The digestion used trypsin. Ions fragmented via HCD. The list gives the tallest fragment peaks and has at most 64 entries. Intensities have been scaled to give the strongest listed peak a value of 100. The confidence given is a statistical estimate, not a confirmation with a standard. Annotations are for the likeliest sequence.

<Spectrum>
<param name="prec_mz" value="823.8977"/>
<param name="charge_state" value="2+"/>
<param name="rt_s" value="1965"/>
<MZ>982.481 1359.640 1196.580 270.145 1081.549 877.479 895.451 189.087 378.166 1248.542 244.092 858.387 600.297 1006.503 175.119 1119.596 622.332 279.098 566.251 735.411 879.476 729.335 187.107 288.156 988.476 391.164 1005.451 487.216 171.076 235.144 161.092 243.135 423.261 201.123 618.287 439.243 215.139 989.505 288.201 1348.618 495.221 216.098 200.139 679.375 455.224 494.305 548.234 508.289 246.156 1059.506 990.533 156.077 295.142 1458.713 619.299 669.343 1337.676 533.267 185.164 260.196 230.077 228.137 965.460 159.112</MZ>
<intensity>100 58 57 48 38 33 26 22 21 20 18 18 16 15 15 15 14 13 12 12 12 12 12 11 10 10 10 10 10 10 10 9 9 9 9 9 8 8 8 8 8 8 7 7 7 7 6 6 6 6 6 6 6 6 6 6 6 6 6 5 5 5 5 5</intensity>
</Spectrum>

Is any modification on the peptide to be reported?
Yes, the peptide carries carbamidomethylation on C8.

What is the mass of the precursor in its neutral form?
1645.781 Da, obtained as 2 × (m/z − 1.00728).

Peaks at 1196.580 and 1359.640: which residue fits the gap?
With a residue mass of 163.063, tyrosine (Y) matches the gap of 163.060.

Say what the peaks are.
{"y1 +R": 175.12, "y4 +SFV": 508.29, "y5 +N": 622.33, "y6 +I": 735.41, "y7 +C(+57.02)": 895.45, "y8 +S": 982.48, "y9 +V": 1081.55, "y10 +D": 1196.58, "y11 +Y": 1359.64, "y12 +V": 1458.71, "b2 +TS": 189.09, "b3 +V": 288.16, "b5 +YD": 566.25, "y8-NH3": 965.46, "b2-H2O": 171.08, "b3-H2O": 270.15, "b5-H2O": 548.23, "a2": 161.09, "internal SV-CO": 159.11, "internal SV": 187.11, "internal IN-CO": 200.14, "internal IN": 228.14, "internal YD": 279.10, "internal VYD": 378.17}

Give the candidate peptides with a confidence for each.
- TSVYDVSC(+57.02)INSFVR (confidence 0.99)
Probable co-eluting peptide: KNEDIEEFQDVIEPTNAAYIK, charge 3, m/z 822.74; its peaks: y2 260.20, y3 423.26, b4 487.22, b5 600.30, y6 679.38, b7 858.39, y8 877.48, b8 1005.45, b10 1248.54